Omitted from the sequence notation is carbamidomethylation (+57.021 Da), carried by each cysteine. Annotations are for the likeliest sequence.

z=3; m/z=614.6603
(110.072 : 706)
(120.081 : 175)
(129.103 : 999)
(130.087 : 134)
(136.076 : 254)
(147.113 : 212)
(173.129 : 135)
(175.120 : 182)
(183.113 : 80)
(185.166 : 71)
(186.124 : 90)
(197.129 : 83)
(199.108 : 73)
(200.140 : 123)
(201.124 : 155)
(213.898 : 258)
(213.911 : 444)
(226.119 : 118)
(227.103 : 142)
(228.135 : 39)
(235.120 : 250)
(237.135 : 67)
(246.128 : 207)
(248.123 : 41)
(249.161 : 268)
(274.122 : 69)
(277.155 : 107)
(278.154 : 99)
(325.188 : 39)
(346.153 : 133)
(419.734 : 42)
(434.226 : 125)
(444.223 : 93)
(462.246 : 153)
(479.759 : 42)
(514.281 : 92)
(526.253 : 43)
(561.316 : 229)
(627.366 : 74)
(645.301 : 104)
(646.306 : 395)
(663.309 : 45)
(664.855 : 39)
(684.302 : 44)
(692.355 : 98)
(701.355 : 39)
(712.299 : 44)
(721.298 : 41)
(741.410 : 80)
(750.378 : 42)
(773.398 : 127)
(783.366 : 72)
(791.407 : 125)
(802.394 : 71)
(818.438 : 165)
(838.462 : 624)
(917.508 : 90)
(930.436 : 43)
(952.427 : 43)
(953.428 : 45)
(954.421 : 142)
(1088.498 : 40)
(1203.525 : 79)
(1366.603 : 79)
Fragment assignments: 147.113 -> y1 | 278.154 -> y2 | 514.281 -> y4 | 627.366 -> y5 | 741.410 -> y6 | 838.462 -> y7 | 419.734 -> y7 2+ | 235.120 -> b2 | 663.309 -> b6 | 791.407 -> b7 | 664.855 -> b12 2+ | 129.103 -> y1-H2O | 130.087 -> y1-NH3 | 346.153 -> b3-H2O | 645.301 -> b6-H2O | 773.398 -> b7-H2O | 444.223 -> b8-H2O 2+ | 325.188 -> int. PNL | 462.246 -> int. PNLH | 526.253 -> int. PELAD | 561.316 -> int. PNLHV | 692.355 -> int. PNLHVM | 110.072 -> H immonium
First choice: HPELADKNVPNLHVMK
Probability correct: 0.99
Elemental formula: C81H132N24O23S
Calculated monoisotopic mass: 1840.9618 Da
Precursor mass error: -1.5 ppm
Matched intensity: 48%
Residues whose order the peaks leave open: H1-P2, E3-D6, N8-V9, H13-V14
Probable second peptide in the scan: AKYIYDSAFHPDTGEK, charge 3, m/z 614.63; its peaks: 200.140 -> b2 | 434.226 -> y4 | 646.306 -> y6 | 783.366 -> y7 | 930.436 -> y8 | 1088.498 -> y10 | 1203.525 -> y11

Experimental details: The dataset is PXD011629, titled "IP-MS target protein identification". The sample: material: SDS-PAGE gel band of immunoprecipitate; treatment: immunoprecipitation with monoclonal antibody; extract: antibody pull-down, in-gel digest. The sample was digested using trypsin. The experiment used HCD for fragmentation.